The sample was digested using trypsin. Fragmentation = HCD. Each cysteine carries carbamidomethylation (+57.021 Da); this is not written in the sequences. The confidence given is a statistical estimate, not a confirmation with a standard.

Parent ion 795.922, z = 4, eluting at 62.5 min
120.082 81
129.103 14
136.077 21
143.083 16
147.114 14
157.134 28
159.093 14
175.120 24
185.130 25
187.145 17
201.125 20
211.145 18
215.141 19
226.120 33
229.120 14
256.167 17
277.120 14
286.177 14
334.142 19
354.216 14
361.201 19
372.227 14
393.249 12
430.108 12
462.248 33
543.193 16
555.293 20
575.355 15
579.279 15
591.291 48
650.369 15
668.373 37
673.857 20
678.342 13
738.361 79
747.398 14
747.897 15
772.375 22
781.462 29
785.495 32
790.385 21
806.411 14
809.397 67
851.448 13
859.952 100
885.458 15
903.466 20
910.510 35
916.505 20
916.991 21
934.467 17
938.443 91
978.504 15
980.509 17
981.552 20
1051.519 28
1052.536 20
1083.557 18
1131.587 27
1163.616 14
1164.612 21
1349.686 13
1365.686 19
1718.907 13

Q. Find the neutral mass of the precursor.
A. Neutral mass: 3179.659 Da; formula: (m/z − 1.00728) × 4.

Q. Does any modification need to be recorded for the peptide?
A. Nope.

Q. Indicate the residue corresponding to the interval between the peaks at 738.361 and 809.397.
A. With a residue mass of 71.037, alanine (A) matches the gap of 71.036.

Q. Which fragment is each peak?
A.
175.120	y1
361.201	y2
462.248	y3
591.291	y4
738.361	y5
809.397	y6
938.443	y7
1051.519	y8
1164.612	y9
1365.686	y12
747.398	y13(2+)
1718.907	y15
859.952	y15(2+)
143.083	b2
256.167	b3
790.385	b9
903.466	b10
1131.587	b12
1349.686	b14
851.448	y15-NH3(2+)
772.375	b9-H2O
885.458	b10-H2O
157.134	internal AL-CO
185.130	internal AL
201.125	internal LS
211.145	internal IP
226.120	internal PQ
229.120	internal ID
277.120	internal FE
334.142	internal DFA
354.216	internal PQK
555.293	internal PQKGGS
120.082	imm F
159.093	imm W
747.897	y13(2+) M+1

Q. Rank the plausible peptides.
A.
1. AALSGGTTMIIDFAIPQKGGSLIEAFETWR: 0.99

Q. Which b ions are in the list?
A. b2, b3, b9, b10, b12 and b14.

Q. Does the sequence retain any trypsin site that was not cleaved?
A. Yes, 1: after K18.

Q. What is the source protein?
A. Dihydropyrimidinase (DPYS, Q14117), residues 89 to 118.